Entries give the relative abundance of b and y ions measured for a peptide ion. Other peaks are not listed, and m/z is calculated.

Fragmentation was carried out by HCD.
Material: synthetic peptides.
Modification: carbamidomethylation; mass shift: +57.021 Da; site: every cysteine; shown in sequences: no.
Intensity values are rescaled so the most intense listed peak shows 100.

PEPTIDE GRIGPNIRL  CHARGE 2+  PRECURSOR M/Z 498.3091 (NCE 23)
132.102 (45) <y1>
214.130 (39) <b2>
391.748 (30) <y7^2+>
432.762 (100) <b8^2+>
481.288 (14) <b5>
595.331 (21) <b6>
612.383 (19) <y5>
669.404 (64) <y6>
708.415 (22) <b7>
782.488 (80) <y7>

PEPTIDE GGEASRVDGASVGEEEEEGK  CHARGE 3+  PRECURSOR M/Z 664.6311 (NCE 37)
115.050 (12) <b2>
147.113 (12) <y1>
204.134 (35) <y2>
244.093 (20) <b3>
315.130 (5) <b4>
333.177 (28) <y3>
462.219 (18) <y4>
558.263 (19) <b6>
591.262 (19) <y5>
657.331 (16) <b7>
720.305 (25) <y6>
772.358 (37) <b8>
829.380 (13) <b9>
839.382 (8) <y16^2+>
849.347 (12) <y7>
874.900 (5) <y17^2+>
900.417 (22) <b10>
906.369 (100) <y8>
939.422 (5) <y18^2+>
987.449 (38) <b11>
1005.437 (11) <y9>
1092.469 (5) <y10>

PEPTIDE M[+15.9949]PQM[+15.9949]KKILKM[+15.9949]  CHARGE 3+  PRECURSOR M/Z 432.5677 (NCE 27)
166.053 (36) <y1>
245.095 (3) <b2>
294.148 (11) <y2>
324.709 (15) <y5^2+>
388.693 (5) <b6^2+>
407.232 (21) <y3>
462.274 (11) <y7^2+>
520.316 (31) <y4>
526.304 (15) <y8^2+>
565.825 (17) <b9^2+>
574.830 (100) <y9^2+>
648.411 (4) <y5>

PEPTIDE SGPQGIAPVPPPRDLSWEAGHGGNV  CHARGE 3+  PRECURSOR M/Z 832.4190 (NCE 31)
242.114 (5) <b3>
370.172 (6) <b4>
427.194 (8) <b5>
483.231 (8) <y5>
540.278 (11) <b6>
611.290 (12) <y7>
708.367 (1) <b8>
740.332 (2) <y8>
747.858 (3) <y14^2+>
796.384 (11) <y15^2+>
807.436 (3) <b9>
844.911 (100) <y16^2+>
894.445 (12) <y17^2+>
926.411 (2) <y9>
942.971 (18) <y18^2+>
942.984 (18) <b18^2+>
978.490 (28) <y19^2+>
978.502 (28) <b19^2+>
1013.444 (2) <y10>
1035.032 (2) <y20^2+>
1063.542 (10) <y21^2+>
1126.528 (2) <y11>
1494.708 (3) <y14>
1591.761 (6) <y15>
1688.814 (10) <y16>

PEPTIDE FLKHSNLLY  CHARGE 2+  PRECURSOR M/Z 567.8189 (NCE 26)
182.081 (21) <y1>
261.160 (8) <b2>
295.165 (20) <y2>
364.198 (6) <b6^2+>
420.740 (64) <b7^2+>
437.743 (2) <y7^2+>
477.282 (100) <b8^2+>
494.285 (3) <y8^2+>
526.314 (2) <b4>
613.346 (3) <b5>
727.389 (7) <b6>
746.383 (4) <y6>
840.473 (41) <b7>
874.478 (14) <y7>
953.557 (18) <b8>
987.562 (2) <y8>

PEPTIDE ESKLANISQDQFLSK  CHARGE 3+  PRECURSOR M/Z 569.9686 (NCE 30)
147.113 (24) <y1>
173.092 (4) <b3^2+>
217.082 (8) <b2>
234.145 (50) <y2>
322.174 (3) <b6^2+>
347.229 (12) <y3>
378.716 (10) <b7^2+>
422.232 (12) <b8^2+>
433.224 (15) <y7^2+>
476.740 (20) <y8^2+>
494.297 (19) <y4>
529.298 (14) <b5>
533.282 (8) <y9^2+>
622.356 (31) <y5>
643.341 (73) <b6>
737.383 (100) <y6>
756.425 (26) <b7>
843.457 (5) <b8>
865.441 (90) <y7>
952.473 (87) <y8>

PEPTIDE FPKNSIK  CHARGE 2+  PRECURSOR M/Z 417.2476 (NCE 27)
147.113 (34) <y1>
245.128 (9) <b2>
260.197 (2) <y2>
287.653 (31) <b5^2+>
295.187 (7) <y5^2+>
343.713 (100) <y6^2+>
347.229 (3) <y3>
373.223 (2) <b3>
461.272 (10) <y4>
574.298 (44) <b5>
589.367 (30) <y5>
686.420 (55) <y6>

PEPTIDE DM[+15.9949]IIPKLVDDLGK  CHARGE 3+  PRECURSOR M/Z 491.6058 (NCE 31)
147.113 (21) <y1>
204.134 (10) <y2>
263.070 (42) <b2>
274.140 (5) <y5^2+>
317.218 (23) <y3>
376.154 (17) <b3>
432.245 (12) <y4>
444.263 (6) <y8^2+>
489.238 (5) <b4>
492.790 (100) <y9^2+>
547.272 (27) <y5>
549.332 (32) <y10^2+>
605.874 (12) <y11^2+>
646.341 (31) <y6>
759.425 (34) <y7>
887.520 (8) <y8>
984.572 (23) <y9>

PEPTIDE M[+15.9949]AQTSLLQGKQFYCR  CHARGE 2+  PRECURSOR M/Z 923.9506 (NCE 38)
175.119 (40) <y1>
219.080 (13) <b2>
335.150 (12) <y2>
347.138 (39) <b3>
498.213 (25) <y3>
645.281 (27) <y4>
773.340 (31) <y5>
901.435 (10) <y6>
958.456 (100) <y7>
1086.515 (61) <y8>
1199.599 (65) <y9>
1312.683 (30) <y10>
1399.715 (42) <y11>
1500.763 (20) <y12>

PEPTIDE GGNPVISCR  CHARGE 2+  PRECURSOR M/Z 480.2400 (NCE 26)
115.050 (6) <b2>
175.119 (6) <y1>
229.093 (16) <b3>
317.671 (1) <y5^2+>
326.146 (5) <b4>
335.150 (3) <y2>
366.197 (100) <y6^2+>
422.182 (41) <y3>
423.219 (8) <y7^2+>
425.214 (4) <b5>
535.266 (69) <y4>
538.298 (3) <b6>
625.330 (4) <b7>
634.334 (27) <y5>
731.387 (79) <y6>

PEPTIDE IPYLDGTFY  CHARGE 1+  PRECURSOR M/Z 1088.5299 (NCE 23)
211.144 (6) <b2>
329.150 (3) <y2>
374.207 (25) <b3>
430.197 (1) <y3>
487.219 (1) <y4>
487.292 (29) <b4>
602.318 (59) <b5>
659.340 (19) <b6>
715.330 (30) <y6>
760.388 (75) <b7>
878.393 (16) <y7>
907.456 (100) <b8>
975.446 (45) <y8>

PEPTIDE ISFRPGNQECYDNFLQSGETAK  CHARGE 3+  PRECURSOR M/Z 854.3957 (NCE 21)
147.113 (8) <y1>
201.123 (6) <b2>
218.150 (9) <y2>
319.198 (19) <y3>
360.680 (4) <y7^2+>
417.222 (6) <y8^2+>
448.240 (3) <y4>
450.738 (9) <b8^2+>
490.756 (4) <y9^2+>
504.293 (30) <b4>
505.262 (22) <y5>
515.259 (21) <b9^2+>
547.777 (5) <y10^2+>
592.294 (60) <y6>
595.275 (30) <b10^2+>
676.806 (20) <b11^2+>
686.823 (7) <y12^2+>
720.352 (88) <y7>
734.320 (39) <b12^2+>
766.838 (10) <y13^2+>
772.410 (8) <b7>
791.341 (46) <b13^2+>
831.359 (5) <y14^2+>
833.436 (99) <y8>
864.875 (100) <b14^2+>
900.469 (10) <b8>
921.417 (28) <b15^2+>
980.505 (29) <y9>
985.447 (27) <b16^2+>
1028.963 (7) <b17^2+>
1029.447 (46) <y18^2+>
1094.548 (23) <y10>
1107.498 (7) <y19^2+>
1121.995 (6) <b19^2+>
1172.519 (8) <b20^2+>
1181.032 (10) <y20^2+>
1189.542 (10) <b10>
1208.037 (6) <b21^2+>
1209.575 (26) <y11>
1224.548 (14) <y21^2+>
1352.605 (6) <b11>
1372.638 (15) <y12>
1467.632 (5) <b12>
1532.669 (10) <y13>
1581.675 (2) <b13>

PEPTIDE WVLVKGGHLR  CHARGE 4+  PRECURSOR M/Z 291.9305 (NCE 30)
175.119 (42) <y1>
213.135 (26) <y3^2+>
241.645 (12) <y4^2+>
270.156 (22) <y5^2+>
286.155 (4) <b2>
288.203 (35) <y2>
334.204 (32) <y6^2+>
383.738 (8) <y7^2+>
425.262 (10) <y3>
482.283 (13) <y4>
539.305 (100) <y5>
667.400 (19) <y6>